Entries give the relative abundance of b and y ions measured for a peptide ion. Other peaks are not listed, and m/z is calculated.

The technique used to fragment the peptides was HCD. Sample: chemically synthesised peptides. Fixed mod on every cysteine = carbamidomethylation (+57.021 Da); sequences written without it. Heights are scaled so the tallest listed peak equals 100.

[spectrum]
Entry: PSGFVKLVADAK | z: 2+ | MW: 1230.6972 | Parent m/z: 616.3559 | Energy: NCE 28
Product m/z,Abundance [%],label
147.11,2,y_1
218.15,9,y_2
389.18,2,b_4
488.25,2,b_5
524.31,3,y_10^2
567.83,4,y_11^2
616.35,100,b_6
744.46,2,y_7
843.53,2,y_8
1014.56,4,b_10

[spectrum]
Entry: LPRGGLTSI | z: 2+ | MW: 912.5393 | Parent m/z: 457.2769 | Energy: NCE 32
Product m/z,Abundance [%],label
132.10,78,y_1
211.14,2,b_2
219.13,100,y_2
241.15,1,b_5^2
297.69,1,b_6^2
320.18,4,y_3
348.21,2,b_7^2
367.25,8,b_3
391.73,5,b_8^2
400.73,1,y_8^2
424.27,1,b_4
481.29,20,b_5
547.31,2,y_6
594.37,58,b_6
695.42,68,b_7
703.41,6,y_7
782.45,59,b_8
800.46,31,y_8

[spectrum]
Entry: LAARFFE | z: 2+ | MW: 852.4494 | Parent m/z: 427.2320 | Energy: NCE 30
Product m/z,Abundance [%],label
148.06,14,y_1
185.13,17,b_2
295.13,4,y_2
412.27,5,b_4
442.20,1,y_3
559.34,7,b_5
598.30,6,y_4
669.34,94,y_5
706.40,11,b_6
740.37,100,y_6

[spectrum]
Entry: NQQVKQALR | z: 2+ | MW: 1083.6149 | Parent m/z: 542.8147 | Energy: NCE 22
Product m/z,Abundance [%],label
175.12,47,y_1
243.11,73,b_2
288.20,13,y_2
359.24,20,y_3
371.17,47,b_3
421.76,27,y_7^2
470.24,60,b_4
485.79,53,y_8^2
487.30,53,y_4
615.39,87,y_5
714.46,60,y_6
726.39,13,b_6
842.52,100,y_7
910.51,33,b_8

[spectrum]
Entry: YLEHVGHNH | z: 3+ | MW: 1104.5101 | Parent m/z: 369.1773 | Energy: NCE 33
Product m/z,Abundance [%],label
156.08,100,y_1
204.09,3,y_3^2
232.60,4,y_4^2
270.12,73,y_2
277.15,5,b_2
282.14,6,y_5^2
350.67,47,y_6^2
407.18,22,y_3
415.19,11,y_7^2
464.20,78,y_4
471.73,10,y_8^2
543.26,4,b_4
563.27,61,y_5
700.33,17,y_6

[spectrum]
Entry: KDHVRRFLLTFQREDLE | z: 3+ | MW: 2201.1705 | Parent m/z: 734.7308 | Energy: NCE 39
Product m/z,Abundance [%],label
148.06,100,y_1
244.13,20,b_2
261.14,31,y_2
381.19,9,b_3
396.73,55,b_6^2
480.26,11,b_4
526.81,18,b_8^2
583.35,9,b_9^2
633.88,22,b_10^2
636.36,27,b_5
661.32,25,y_5
707.41,44,b_11^2
771.44,42,b_12^2
783.92,22,y_12^2
789.37,38,y_6
792.46,20,b_6
936.44,53,y_7
971.52,25,b_15^2
1037.49,82,y_8
1150.57,42,y_9
1263.66,11,y_10

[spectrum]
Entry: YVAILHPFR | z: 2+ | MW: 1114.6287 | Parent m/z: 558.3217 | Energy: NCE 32
Product m/z,Abundance [%],label
175.12,8,y_1
263.14,38,b_2
278.65,9,y_4^2
334.18,41,b_3
335.20,8,y_5^2
391.74,8,y_6^2
419.24,39,y_3
427.26,29,y_7^2
447.26,8,b_4
476.79,9,y_8^2
556.30,45,y_4
669.38,59,y_5
697.40,3,b_6
782.47,22,y_6
853.50,100,y_7
952.57,6,y_8

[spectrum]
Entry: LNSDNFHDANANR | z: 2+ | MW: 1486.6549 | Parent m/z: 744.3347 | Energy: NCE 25
Product m/z,Abundance [%],label
175.12,11,y_1
228.13,12,b_2
289.16,8,y_2
315.17,1,b_3
360.20,11,y_3
399.19,2,y_7^2
430.19,9,b_4
474.24,16,y_4
529.74,27,y_9^2
544.24,6,b_5
545.28,38,y_5
587.26,16,y_10^2
630.77,100,y_11^2
660.31,52,y_6
687.79,45,y_12^2
691.30,15,b_6
797.36,75,y_7
828.36,25,b_7
943.39,26,b_8
944.43,32,y_8
1014.43,10,b_9
1058.48,18,y_9
1128.47,8,b_10
1173.50,8,y_10
1199.51,5,b_11
1260.54,15,y_11
1313.55,8,b_12